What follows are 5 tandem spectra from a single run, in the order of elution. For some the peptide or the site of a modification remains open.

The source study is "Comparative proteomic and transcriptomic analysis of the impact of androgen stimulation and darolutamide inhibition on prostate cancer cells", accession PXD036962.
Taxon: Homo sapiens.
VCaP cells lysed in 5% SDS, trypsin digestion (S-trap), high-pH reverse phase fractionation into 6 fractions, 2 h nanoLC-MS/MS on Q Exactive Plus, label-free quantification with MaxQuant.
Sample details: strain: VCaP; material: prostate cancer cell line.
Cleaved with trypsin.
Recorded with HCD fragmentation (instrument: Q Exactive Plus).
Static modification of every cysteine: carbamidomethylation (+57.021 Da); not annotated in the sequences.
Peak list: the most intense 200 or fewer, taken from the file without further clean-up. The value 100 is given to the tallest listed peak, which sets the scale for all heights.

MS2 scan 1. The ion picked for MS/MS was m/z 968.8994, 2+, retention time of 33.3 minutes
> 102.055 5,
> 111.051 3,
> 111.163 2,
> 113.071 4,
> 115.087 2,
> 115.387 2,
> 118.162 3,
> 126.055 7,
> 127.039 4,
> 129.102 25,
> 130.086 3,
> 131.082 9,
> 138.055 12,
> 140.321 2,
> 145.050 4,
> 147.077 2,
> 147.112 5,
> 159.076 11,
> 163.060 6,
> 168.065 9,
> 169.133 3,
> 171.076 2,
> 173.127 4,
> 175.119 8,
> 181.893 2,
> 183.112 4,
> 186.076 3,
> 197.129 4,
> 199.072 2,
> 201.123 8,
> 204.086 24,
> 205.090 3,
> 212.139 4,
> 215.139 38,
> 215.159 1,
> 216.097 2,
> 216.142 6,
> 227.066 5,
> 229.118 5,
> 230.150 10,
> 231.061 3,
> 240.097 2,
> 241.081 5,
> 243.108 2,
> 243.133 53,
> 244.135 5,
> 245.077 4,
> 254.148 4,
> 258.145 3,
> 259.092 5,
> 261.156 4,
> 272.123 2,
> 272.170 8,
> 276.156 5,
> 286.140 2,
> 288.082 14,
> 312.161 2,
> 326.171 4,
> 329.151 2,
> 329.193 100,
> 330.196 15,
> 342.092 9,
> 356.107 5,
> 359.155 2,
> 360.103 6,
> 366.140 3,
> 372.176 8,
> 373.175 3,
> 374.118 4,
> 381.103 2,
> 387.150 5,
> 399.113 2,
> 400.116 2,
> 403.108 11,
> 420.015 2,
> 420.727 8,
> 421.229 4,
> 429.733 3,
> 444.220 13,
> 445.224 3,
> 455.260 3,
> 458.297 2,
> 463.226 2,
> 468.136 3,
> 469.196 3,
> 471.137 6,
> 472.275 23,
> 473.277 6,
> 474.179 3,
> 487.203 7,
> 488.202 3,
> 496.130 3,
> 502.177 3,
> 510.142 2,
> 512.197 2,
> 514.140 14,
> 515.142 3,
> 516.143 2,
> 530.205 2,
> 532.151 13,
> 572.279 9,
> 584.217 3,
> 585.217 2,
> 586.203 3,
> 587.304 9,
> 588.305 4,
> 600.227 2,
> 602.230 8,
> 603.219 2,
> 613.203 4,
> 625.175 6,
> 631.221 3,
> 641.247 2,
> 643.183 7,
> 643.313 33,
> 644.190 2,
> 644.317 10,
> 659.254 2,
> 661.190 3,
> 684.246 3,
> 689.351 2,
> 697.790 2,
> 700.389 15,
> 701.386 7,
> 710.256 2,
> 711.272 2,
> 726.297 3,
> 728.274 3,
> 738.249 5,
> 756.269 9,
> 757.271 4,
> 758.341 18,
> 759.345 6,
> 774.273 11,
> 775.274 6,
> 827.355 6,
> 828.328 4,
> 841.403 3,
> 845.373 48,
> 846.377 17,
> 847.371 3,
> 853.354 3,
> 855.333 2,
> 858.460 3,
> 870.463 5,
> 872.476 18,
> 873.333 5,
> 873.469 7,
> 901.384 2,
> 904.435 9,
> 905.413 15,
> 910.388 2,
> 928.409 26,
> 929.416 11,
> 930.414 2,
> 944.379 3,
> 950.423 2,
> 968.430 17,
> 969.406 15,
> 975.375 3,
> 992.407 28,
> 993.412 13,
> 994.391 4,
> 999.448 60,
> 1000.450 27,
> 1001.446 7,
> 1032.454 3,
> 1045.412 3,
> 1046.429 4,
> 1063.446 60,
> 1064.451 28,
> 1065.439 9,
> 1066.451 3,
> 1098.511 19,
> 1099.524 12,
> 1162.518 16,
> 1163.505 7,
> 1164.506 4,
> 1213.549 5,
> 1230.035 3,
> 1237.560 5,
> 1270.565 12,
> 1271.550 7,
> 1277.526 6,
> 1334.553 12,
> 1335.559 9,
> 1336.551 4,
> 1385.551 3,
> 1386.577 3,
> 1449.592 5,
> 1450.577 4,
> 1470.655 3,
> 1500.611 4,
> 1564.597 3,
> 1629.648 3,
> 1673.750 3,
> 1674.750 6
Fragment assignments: none
Suggested sequence: not identified
Neutral mass: 1935.784 Da

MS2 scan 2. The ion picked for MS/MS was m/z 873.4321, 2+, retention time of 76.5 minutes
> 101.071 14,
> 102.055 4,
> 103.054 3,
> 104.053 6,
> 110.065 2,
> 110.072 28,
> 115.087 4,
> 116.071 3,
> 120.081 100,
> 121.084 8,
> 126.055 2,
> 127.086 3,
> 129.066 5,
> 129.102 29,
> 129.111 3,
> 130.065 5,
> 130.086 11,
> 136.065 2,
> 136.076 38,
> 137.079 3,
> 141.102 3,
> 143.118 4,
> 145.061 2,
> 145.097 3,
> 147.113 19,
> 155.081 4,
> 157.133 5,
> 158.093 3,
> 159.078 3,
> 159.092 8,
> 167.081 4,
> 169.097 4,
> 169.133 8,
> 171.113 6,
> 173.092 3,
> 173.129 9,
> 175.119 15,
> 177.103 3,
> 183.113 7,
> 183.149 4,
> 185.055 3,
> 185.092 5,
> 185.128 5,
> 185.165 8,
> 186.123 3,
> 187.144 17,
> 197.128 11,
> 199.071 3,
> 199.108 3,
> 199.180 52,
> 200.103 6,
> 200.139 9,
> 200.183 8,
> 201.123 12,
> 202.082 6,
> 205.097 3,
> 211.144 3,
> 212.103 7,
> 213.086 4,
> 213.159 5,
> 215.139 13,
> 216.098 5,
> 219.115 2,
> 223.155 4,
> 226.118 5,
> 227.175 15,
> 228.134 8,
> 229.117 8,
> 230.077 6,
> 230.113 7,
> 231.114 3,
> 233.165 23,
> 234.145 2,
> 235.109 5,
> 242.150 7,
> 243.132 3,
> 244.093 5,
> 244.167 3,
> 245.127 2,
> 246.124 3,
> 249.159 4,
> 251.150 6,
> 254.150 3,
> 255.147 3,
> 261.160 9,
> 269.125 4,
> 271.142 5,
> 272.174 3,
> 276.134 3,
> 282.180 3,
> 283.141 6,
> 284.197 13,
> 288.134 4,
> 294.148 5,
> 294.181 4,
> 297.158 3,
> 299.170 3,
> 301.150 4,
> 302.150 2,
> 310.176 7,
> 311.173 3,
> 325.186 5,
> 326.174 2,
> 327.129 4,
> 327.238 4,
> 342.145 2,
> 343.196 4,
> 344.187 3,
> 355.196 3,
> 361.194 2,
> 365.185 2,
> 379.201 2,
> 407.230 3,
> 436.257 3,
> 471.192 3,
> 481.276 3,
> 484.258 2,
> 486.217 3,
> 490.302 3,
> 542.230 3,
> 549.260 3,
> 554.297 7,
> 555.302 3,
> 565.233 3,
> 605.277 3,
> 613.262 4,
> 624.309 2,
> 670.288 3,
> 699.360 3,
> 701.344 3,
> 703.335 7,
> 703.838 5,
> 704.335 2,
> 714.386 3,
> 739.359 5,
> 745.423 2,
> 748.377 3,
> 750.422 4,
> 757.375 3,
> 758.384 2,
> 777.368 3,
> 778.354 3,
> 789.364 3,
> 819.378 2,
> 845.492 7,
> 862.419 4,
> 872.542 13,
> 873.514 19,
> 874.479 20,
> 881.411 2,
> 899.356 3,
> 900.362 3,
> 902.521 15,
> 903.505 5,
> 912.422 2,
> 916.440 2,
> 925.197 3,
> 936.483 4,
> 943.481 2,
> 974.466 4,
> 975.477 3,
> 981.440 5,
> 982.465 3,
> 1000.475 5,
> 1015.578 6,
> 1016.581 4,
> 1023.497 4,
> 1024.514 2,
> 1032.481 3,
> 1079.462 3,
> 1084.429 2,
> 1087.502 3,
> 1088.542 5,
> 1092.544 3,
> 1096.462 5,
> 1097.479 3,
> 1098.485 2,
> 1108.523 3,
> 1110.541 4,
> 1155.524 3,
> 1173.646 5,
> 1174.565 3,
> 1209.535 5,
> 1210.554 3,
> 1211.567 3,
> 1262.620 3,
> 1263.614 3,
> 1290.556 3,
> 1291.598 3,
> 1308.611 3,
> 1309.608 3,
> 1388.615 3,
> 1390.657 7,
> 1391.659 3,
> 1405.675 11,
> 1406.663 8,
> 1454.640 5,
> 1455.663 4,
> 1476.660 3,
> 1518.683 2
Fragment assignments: none
Suggested sequence: unassigned
Neutral mass: 1744.850 Da

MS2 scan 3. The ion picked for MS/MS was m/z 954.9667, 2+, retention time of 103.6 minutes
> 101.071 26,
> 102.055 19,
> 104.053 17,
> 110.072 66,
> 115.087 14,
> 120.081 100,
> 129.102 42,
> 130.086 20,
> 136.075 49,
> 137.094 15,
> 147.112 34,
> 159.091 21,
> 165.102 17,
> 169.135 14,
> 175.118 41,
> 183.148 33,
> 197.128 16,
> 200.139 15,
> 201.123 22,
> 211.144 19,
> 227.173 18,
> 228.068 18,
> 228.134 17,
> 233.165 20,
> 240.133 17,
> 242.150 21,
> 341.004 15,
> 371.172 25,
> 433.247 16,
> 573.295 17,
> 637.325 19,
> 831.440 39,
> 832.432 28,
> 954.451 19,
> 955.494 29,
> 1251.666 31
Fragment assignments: none
Suggested sequence: no reliable match
Neutral mass: 1907.919 Da

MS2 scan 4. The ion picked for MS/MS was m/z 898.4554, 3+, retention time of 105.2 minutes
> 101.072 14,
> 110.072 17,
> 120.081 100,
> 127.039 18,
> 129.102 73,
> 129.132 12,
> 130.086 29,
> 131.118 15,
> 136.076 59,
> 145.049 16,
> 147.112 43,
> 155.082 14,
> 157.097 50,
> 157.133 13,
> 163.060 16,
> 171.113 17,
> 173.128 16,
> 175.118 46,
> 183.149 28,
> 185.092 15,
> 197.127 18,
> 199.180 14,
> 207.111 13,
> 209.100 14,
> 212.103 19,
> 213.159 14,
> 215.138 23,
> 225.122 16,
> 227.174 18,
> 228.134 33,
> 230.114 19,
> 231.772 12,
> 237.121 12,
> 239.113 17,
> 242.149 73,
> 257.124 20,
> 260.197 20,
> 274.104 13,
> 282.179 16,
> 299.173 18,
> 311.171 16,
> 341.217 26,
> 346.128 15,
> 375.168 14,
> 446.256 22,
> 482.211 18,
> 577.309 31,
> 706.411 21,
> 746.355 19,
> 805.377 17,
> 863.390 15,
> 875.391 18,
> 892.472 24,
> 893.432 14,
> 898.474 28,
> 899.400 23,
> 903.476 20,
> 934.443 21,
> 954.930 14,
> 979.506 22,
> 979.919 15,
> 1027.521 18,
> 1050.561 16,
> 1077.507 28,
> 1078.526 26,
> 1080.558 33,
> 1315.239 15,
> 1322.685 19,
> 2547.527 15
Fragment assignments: none
Suggested sequence: unassigned
Neutral mass: 2692.344 Da

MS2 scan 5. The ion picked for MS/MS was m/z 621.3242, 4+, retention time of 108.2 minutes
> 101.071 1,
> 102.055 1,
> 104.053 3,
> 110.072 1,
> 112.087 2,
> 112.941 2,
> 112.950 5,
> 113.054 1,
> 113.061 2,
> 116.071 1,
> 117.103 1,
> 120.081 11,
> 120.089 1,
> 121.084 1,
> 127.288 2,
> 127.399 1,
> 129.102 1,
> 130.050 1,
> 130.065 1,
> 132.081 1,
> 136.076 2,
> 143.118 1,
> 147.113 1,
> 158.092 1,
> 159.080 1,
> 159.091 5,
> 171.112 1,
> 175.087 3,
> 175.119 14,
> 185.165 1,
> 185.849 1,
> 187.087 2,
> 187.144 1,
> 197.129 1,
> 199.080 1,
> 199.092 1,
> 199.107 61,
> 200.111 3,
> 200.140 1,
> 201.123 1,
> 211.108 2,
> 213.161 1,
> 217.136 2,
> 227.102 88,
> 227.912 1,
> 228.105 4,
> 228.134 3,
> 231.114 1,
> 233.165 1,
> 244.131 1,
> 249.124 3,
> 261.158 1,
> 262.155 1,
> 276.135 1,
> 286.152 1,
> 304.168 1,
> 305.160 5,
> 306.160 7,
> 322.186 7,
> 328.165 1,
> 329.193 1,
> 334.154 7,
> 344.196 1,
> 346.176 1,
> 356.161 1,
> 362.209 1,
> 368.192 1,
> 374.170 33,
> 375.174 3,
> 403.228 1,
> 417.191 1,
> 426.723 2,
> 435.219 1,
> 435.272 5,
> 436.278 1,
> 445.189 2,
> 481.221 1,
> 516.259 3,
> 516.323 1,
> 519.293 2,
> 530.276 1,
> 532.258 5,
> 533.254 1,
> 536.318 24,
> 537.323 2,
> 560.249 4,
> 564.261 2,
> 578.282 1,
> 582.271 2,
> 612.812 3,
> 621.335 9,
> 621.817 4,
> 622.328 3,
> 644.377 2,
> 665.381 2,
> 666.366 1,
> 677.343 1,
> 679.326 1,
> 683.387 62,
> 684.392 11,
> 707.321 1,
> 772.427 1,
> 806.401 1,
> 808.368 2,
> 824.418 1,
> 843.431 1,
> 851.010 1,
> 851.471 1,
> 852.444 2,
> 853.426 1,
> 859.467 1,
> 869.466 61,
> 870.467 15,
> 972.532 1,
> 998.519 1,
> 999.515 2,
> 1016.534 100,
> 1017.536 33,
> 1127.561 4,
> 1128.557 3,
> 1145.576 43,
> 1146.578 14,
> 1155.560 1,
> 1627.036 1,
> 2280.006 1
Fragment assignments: none
Suggested sequence: unidentified
Neutral mass: 2481.268 Da